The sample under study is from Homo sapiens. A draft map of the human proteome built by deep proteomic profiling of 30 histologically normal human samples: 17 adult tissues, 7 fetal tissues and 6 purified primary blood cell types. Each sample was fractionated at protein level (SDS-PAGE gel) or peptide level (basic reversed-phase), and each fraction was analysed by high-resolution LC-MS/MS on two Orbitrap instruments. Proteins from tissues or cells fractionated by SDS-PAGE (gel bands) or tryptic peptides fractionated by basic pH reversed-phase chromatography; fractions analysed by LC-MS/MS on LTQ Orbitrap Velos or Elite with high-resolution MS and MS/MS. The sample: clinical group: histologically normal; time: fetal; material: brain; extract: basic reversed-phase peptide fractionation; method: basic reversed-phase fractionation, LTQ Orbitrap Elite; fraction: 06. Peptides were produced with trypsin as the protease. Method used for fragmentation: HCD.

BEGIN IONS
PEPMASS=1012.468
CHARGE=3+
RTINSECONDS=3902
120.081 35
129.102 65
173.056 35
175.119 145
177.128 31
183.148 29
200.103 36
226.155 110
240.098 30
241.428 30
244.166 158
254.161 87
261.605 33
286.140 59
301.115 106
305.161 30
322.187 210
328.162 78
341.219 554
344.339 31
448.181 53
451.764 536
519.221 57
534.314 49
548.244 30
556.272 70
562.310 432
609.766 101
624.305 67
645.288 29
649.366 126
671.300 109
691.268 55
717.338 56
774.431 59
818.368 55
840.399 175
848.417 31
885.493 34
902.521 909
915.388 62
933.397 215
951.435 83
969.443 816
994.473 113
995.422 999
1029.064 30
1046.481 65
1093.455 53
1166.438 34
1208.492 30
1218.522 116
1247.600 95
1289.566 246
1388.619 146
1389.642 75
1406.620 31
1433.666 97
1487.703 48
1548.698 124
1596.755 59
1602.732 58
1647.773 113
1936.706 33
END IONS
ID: KPSAGDDFDLGDAVVDGEN(deam)DDPRPPNPPK (almost certain)
PTMs: deamidation on N19
Elemental formula: C129H195N35O50
Monoisotopic mass: 3034.3792 Da
Bond coverage: 16 of 28
Protein: CD99 antigen (CD99, P14209)
Organism: Homo sapiens
Residues the ladder does not order: K1-P2, S3-D6, G11-D12, G17-E18, N19-D21, P22-R23, P24-N26, P28-K29
Identified fragments:
y2	244.166
y3	341.219
y6	649.366
y8	902.521
y8^2+	451.764
y11	1247.600
y11^2+	624.305
y13	1433.666
y13^2+	717.338
y14	1548.698
y15	1647.773
b2	226.155
b6	556.272
b7	671.300
b8	818.368
b9	933.397
b10	1046.481
b12	1218.522
b12^2+	609.766
b13	1289.566
b13^2+	645.288
b15	1487.703
b16	1602.732
y1-18	129.102
y8-17	885.493
b9-18	915.388
int. GD	173.056
int. PR	254.161
int. DLG	286.140
int. PRPPN	562.310
F immonium	120.081